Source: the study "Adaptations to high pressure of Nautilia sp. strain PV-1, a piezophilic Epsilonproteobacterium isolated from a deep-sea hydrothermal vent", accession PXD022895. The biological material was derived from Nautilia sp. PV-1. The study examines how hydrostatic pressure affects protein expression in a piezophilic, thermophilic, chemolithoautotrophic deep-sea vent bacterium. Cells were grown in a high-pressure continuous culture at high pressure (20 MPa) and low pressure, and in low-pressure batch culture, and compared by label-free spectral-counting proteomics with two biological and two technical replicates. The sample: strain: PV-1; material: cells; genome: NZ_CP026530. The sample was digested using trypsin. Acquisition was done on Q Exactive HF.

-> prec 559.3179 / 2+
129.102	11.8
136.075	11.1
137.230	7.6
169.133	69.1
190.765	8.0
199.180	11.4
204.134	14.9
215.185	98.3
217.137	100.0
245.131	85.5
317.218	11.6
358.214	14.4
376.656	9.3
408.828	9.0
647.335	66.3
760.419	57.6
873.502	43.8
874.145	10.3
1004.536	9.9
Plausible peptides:
1) IMLLGSGELGK 99%
Elemental formula: C49H88N12O15S | Monoisotopic mass: 1116.6213 Da | Precursor error: -0.0 ppm | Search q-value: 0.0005 | Precursor neutral mass: 1116.621 Da
Interpreted peaks: 129.102 y1-H2O, 204.134 y2, 217.137 a2, 245.131 b2, 317.218 y3, 358.214 b3, 647.335 y7, 760.419 y8, 873.502 y9, 1004.536 y10